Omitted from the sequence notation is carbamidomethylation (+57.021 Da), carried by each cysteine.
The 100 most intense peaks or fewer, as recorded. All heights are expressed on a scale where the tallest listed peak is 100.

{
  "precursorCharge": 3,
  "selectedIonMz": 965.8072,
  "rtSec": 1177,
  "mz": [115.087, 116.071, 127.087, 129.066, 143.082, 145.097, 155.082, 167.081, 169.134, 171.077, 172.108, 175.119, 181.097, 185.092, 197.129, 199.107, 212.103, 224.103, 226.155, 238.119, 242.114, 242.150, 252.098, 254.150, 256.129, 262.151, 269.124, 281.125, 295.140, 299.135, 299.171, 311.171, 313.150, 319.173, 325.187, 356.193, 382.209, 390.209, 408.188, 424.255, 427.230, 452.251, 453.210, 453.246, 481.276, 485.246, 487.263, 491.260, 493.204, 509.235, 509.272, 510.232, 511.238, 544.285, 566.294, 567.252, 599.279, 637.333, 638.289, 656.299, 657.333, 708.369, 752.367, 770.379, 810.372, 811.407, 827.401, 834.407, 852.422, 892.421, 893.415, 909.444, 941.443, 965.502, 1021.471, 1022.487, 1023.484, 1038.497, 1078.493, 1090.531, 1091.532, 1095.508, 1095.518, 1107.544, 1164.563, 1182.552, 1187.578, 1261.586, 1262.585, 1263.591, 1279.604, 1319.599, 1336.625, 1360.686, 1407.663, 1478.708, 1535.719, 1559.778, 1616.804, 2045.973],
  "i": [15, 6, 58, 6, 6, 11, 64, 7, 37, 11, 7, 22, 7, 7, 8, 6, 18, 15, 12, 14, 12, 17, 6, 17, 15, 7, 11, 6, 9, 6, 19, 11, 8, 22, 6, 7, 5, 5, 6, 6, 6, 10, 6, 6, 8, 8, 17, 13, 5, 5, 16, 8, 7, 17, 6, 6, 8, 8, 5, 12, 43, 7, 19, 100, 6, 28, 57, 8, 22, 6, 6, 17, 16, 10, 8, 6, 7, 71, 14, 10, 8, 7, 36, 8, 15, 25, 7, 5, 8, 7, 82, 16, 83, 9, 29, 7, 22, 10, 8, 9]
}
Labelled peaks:
175.12,y1 +R
262.15,y2 +S
319.17,y3 +G
390.21,y4 +A
487.26,y5 +P
544.29,y6 +G
657.33,y7 +P[Oxidation]
770.38,y8 +P[Oxidation]
827.40,y9 +G
941.44,y10 +N
1038.50,y11 +P
1095.52,y12 +G
1182.55,y13 +S
1279.60,y14 +P
1336.63,y15 +G
1407.66,y16 +A
1478.71,y17 +A
1535.72,y18 +G
171.08,b2 +GP[Oxidation]
299.17,b3 +K
356.19,b4 +G
599.28,b6 +EN
656.30,b7 +G
852.42,b9 +PV
909.44,b10 +G
1107.54,b12 +PT
1164.56,b13 +G
1360.69,b15 +PV
1559.78,b18 +GAA
1616.80,b19 +G
752.37,y8-18
810.37,y9-17
1021.47,y11-17
1078.49,y12-17
1261.59,y14-18
1262.59,y14-17
1319.60,y15-17
638.29,b7-18
834.41,b9-18
892.42,b10-17
143.08,a2
127.09,GP-28 internal
129.07,GA internal
155.08,GP internal
167.08,PS-18 internal
169.13,PV-28 internal
181.10,PT-18 internal
185.09,PS internal
197.13,PV internal
199.11,PT internal
212.10,PN internal
224.10,GPS-18 internal
238.12,GPT-18 internal
242.11,GPS internal
242.15,P[Oxidation]K internal
254.15,GPV internal
256.13,GPT internal
269.12,NGP internal
299.14,GPSG internal
311.17,GPVG internal
313.15,GPTG internal
325.19,PVGA internal
452.25,PVGPT internal
453.21,PSGPN internal
453.25,PVGAAG internal
509.24,P[Oxidation]P[Oxidation]GPAG internal
509.27,PVGPTG internal
510.23,PSGPNG internal
1263.59,y14-17 M+1
Likeliest peptide: GP[Oxidation]KGENGPVGPTGPVGAAGPSGPNGP[Oxidation]P[Oxidation]GPAGSR (fair, 65%)
Measured neutral mass: 2894.400 Da

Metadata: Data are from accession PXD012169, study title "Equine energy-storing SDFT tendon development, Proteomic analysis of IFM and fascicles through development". The sample was sourced from Equus caballus. Cleaved with trypsin. Measurements were performed with Q Exactive as the instrument.